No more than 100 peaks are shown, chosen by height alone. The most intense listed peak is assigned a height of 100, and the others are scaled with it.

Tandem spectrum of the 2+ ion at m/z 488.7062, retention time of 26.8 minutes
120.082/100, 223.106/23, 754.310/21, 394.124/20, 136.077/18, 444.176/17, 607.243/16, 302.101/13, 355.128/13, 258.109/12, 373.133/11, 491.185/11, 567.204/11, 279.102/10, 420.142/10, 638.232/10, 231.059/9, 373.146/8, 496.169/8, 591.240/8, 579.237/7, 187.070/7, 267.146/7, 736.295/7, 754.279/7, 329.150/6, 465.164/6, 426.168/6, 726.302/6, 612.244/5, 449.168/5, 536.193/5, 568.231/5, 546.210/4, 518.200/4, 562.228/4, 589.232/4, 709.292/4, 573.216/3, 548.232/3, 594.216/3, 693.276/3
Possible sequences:
1) YDDAAAFFG: 0.99
PTMs: none
Molecular formula: C46H57N9O15
Error: +0.4 ppm
Matched intensity: 58%
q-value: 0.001
Observed mass: 975.398 Da
Order not fixed by the main ion series: Y1-D2, F8-G9
Interpreted peaks: 120.082: Imm-F | 136.077: Imm-Y | 187.070: int DA | 223.106: y2 | 258.109: int DAA | 279.102: b2 | 302.101: int DDA | 394.124: b3 | 465.164: b4 | 518.200: b5-H2O | 536.193: b5 | 589.232: b6-H2O | 607.243: b6 | 736.295: b7-H2O | 754.310: b7

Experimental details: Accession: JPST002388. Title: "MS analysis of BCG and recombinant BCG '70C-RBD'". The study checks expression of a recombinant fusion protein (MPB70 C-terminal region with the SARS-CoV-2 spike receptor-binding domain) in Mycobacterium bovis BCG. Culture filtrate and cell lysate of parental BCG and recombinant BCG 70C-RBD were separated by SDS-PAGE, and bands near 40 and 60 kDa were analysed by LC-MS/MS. Sample details: organism: Mycobacterium bovis BCG; medium: Sauton medium; extract: SDS-PAGE gel band, in-gel trypsin digest. enzyme=trypsin. Measured on TripleTOF 5600.